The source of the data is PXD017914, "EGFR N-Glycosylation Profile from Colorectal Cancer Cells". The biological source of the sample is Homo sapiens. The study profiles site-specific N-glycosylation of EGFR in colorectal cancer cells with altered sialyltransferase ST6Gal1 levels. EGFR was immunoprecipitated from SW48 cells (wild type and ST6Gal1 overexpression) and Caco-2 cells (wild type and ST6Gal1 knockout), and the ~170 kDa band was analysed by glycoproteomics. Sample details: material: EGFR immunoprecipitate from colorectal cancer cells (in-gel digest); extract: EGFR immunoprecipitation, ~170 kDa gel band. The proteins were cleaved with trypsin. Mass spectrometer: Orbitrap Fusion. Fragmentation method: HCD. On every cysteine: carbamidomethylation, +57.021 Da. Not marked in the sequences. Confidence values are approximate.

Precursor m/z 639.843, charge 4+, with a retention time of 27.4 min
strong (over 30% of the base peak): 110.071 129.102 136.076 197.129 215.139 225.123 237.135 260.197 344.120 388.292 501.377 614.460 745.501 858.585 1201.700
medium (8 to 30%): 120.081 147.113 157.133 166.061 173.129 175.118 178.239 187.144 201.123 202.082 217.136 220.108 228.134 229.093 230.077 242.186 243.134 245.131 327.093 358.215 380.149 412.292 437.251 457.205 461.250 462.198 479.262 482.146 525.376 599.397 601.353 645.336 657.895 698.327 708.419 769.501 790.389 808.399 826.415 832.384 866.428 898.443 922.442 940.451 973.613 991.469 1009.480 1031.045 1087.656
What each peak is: 147.113 -> y1; 260.197 -> y2; 388.292 -> y3; 501.377 -> y4; 614.460 -> y5; 745.501 -> y6; 858.585 -> y7; 973.613 -> y8; 1087.656 -> y9; 1201.700 -> y10; 601.353 -> y10++; 657.895 -> y11++; 708.419 -> y12++; 243.134 -> b2; 479.262 -> b4; 826.415 -> b7; 940.451 -> b8; 129.102 -> y1-H2O; 242.186 -> y2-H2O; 1031.045 -> y18-NH3++; 225.123 -> b2-H2O; 461.250 -> b4-H2O; 645.336 -> b6-H2O; 808.399 -> b7-H2O; 922.442 -> b8-H2O; 1009.480 -> b9-H2O; 215.139 -> a2; 202.082 -> internal-NS; 217.136 -> internal-IM-CO; 228.134 -> internal-LN; 229.093 -> internal-NN; 230.077 -> internal-ND; 237.135 -> internal-VH; 245.131 -> internal-IM; 344.120 -> internal-NND; 358.215 -> internal-IML; 457.205 -> internal-LNND; 462.198 -> internal-PSYN; 110.071 -> imm(H); 136.076 -> imm(Y)
Assignment: [Acetyl]-SIVHPSYNSNTLNNDIMLIKLK
Assignment confidence: 85%
Lower-ranked matches: anything else, probability 15%
Monoisotopic mass: 2555.3418 Da
Explained intensity: 69%
Cleavages seen: 16 of 21
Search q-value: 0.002
Source protein: Serine protease 1 (PRSS1, P00760)
Order taken from the database: S1-I2, V3-H4, P5-Y7, S9-N10